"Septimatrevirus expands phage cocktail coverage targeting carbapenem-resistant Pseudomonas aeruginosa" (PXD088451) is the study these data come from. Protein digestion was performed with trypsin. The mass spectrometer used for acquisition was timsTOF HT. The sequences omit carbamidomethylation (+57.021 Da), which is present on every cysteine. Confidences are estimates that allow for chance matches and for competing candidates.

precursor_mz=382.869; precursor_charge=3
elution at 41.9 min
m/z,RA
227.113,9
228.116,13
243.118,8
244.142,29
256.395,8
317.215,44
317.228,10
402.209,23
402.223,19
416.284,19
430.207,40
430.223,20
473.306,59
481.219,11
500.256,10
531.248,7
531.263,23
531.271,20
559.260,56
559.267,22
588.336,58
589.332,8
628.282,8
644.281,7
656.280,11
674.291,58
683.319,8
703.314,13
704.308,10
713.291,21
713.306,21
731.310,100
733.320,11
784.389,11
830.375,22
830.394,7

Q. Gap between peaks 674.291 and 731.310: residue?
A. The gap comes to 57.019. The residue that fits is glycine (G), residue mass 57.021.

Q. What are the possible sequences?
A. SRWEDGVLGK (99%)

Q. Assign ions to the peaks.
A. 317.22: y3 | 416.28: y4 | 473.31: y5 | 588.34: y6 | 244.14: b2 | 430.22: b3 | 559.26: b4 | 674.29: b5 | 731.31: b6 | 830.38: b7 | 227.11: b2-NH3 | 656.28: b5-H2O | 713.31: b6-H2O | 402.22: a3 | 531.26: a4 | 703.31: a6